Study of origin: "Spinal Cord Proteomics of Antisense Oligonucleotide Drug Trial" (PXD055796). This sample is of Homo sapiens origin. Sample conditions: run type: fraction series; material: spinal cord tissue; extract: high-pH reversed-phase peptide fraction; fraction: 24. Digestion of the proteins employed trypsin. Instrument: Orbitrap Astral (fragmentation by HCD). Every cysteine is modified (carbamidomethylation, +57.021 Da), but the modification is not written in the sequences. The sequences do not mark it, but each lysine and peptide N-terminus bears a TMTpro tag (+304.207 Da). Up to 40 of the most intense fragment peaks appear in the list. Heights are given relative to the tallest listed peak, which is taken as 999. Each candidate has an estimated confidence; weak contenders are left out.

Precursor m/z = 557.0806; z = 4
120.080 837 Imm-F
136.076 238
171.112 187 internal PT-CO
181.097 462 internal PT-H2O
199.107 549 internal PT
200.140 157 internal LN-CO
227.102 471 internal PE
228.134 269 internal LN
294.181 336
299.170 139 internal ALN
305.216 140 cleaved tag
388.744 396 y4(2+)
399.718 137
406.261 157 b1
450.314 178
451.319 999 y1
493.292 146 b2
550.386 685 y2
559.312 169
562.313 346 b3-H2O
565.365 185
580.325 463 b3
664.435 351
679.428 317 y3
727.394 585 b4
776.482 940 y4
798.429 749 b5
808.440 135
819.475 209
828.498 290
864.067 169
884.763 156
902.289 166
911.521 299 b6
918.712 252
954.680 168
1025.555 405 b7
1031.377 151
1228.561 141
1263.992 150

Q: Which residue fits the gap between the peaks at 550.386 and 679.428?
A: Here the gap is 129.042, a match for glutamate (E) with its residue mass of 129.043.

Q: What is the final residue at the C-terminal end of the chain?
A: K (lysine).

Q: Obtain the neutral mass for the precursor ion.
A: 2224.293 Da, found by subtracting 1.00728 from the m/z and multiplying the difference by 4.

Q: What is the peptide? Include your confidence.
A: TSSFALNLPTLPEVK
Confidence in the match: 99%